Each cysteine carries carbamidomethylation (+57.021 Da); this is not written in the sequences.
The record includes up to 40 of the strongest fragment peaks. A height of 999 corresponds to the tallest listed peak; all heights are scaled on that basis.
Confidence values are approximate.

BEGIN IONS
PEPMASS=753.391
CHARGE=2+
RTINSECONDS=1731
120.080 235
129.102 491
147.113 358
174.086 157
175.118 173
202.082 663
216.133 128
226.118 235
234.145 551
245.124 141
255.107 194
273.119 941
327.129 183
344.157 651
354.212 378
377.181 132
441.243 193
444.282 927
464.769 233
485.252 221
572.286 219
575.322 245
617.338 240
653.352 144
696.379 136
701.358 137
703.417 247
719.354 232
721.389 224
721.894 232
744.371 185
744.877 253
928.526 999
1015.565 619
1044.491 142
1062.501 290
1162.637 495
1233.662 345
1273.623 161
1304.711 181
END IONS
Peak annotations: 147.113 -> y1, 234.145 -> y2, 444.282 -> y4, 575.322 -> y5, 703.417 -> y6, 928.526 -> y8, 464.769 -> y8++, 1015.565 -> y9, 1162.637 -> y10, 1233.662 -> y11, 617.338 -> y11++, 1304.711 -> y12, 696.379 -> y13++, 202.082 -> b2, 273.119 -> b3, 344.157 -> b4, 1062.501 -> b10, 129.102 -> y1-H2O, 216.133 -> y2-H2O, 255.107 -> b3-H2O, 327.129 -> b4-NH3, 1044.491 -> b10-H2O, 174.086 -> a2, 245.124 -> a3, 744.877 -> precursor-NH3++, 226.118 -> internal-PQ, 354.212 -> internal-PQK, 377.181 -> internal-SAAF, 441.243 -> internal-SPQK, 485.252 -> internal-PQKM, 120.080 -> imm F
Peptide: NSAAFSPQKMPLSK (firm)
Modified residues: none
Elemental formula: C66H108N18O20S
Cleavages seen: 11 of 13
Measured neutral mass: 1504.767 Da
Residues the ladder does not order: P7-Q8, P11-L12

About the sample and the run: Conditions of this sample: run type: standard. Ions fragmented via HCD. Sample: chemically synthesised peptides.